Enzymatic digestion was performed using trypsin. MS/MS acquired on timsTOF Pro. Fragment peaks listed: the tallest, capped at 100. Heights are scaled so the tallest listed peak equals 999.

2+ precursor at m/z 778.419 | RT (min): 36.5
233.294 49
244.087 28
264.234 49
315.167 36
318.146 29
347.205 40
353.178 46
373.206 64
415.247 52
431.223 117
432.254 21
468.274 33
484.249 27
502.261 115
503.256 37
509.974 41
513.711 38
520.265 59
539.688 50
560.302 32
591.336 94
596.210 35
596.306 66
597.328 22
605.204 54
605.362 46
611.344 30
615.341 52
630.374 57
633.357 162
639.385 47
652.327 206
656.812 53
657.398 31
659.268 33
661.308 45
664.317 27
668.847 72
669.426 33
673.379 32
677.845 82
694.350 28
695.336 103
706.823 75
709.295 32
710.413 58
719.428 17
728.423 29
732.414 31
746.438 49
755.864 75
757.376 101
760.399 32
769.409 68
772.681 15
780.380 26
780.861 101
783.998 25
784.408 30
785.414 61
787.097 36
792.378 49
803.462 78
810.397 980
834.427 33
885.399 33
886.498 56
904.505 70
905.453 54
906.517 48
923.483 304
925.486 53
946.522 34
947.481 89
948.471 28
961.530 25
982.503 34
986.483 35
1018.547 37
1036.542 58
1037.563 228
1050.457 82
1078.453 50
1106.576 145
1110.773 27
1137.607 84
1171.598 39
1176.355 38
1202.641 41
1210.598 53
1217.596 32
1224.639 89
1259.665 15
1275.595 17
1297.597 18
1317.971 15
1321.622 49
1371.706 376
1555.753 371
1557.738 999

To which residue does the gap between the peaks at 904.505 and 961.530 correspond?
The spacing comes out at 57.025. That corresponds to glycine (G), residue mass 57.021.

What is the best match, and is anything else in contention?
AIFSTLLGTGYVADK
Match confidence: secure

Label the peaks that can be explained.
mz,ion
652.327,y6
810.397,y8
923.483,y9
1137.607,y11
1224.639,y12
1371.706,y13
633.357,b6
746.438,b7
803.462,b8
904.505,b9
961.530,b10
315.167,y3-H2O
792.378,y8-H2O
1018.547,y10-H2O
560.302,y11-H2O 2+
677.845,y13-NH3 2+
502.261,b5-H2O
615.341,b6-H2O
728.423,b7-H2O
886.498,b9-H2O
1106.576,b11-H2O
605.362,a6
769.409,parent-H2O 2+

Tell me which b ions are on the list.
b6, b7, b8, b9 and b10.

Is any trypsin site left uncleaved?
No, none.

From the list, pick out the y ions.
y6, y8, y9, y11, y12 and y13.

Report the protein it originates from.
ABC1 atypical kinase-like domain-containing protein (PDIGIT_LOCUS8757, A0A9W4UJ74), residues 77 to 91.